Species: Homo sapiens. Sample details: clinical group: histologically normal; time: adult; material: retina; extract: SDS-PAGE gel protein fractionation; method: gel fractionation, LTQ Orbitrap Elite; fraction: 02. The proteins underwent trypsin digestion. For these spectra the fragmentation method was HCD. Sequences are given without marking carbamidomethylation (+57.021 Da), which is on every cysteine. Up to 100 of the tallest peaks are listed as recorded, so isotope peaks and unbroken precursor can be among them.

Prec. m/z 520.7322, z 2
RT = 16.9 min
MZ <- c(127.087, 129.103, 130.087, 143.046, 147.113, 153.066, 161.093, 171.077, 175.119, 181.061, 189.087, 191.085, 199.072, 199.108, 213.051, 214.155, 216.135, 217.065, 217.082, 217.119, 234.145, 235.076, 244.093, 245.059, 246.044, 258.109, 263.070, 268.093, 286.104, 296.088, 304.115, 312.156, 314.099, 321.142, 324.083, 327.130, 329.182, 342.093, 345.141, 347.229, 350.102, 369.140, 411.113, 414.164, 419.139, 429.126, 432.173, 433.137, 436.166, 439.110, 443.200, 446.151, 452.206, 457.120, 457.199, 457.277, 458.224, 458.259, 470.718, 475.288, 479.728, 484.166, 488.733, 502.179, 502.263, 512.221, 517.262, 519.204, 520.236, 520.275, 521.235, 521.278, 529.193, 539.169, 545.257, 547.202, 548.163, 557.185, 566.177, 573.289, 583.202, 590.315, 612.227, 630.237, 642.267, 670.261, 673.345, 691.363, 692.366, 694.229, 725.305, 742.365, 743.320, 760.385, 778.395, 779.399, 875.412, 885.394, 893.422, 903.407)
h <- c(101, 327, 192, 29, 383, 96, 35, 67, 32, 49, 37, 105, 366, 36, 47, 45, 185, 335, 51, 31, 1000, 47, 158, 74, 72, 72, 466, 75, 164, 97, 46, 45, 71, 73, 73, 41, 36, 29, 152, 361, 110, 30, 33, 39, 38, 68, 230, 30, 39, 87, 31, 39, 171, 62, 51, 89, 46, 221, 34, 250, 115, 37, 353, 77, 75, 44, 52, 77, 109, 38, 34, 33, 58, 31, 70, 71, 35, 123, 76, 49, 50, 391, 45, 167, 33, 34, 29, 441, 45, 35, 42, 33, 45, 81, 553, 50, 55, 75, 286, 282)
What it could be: {"M[Oxidation]DSTDQISK": "99%"}
Modifications: oxidation on M1
Precursor error: +0.6 ppm
From protein: Interphotoreceptor matrix proteoglycan 2 (IMPG2, Q9BZV3)
Location: 655-663
Protein's organism: Homo sapiens
Measured neutral mass: 1039.450 Da
Stretches of unproven order: none
Peaks accounted for: 147.113 y1, 234.145 y2, 347.229 y3, 475.288 y4, 590.315 y5, 691.363 y6, 778.395 y7, 893.422 y8, 263.070 b2, 350.102 b3, 566.177 b5, 694.229 b6, 129.103 y1-H2O, 130.087 y1-NH3, 216.135 y2-H2O, 217.119 y2-NH3, 457.277 y4-H2O, 458.259 y4-NH3, 573.289 y5-NH3, 760.385 y7-H2O, 875.412 y8-H2O, 199.072 b2-CH4SO, 245.059 b2-H2O, 286.104 b3-CH4SO, 433.137 b4-H2O, 502.179 b5-CH4SO, 548.163 b5-H2O, 630.237 b6-CH4SO, 743.320 b7-CH4SO, 235.076 a2, 488.733 prec-CH4SO++, 512.221 prec-NH3++, 161.093 int ST-CO, 171.077 int ST-H2O, 189.087 int ST, 217.082 int TD, 244.093 int DQ, 304.115 int DST, 327.130 int TDQ-H2O, 329.182 int QIS, 345.141 int TDQ, 419.139 int DSTD, 432.173 int STDQ, 458.224 int TDQI, 692.366 y6 isotope, 779.399 y7 isotope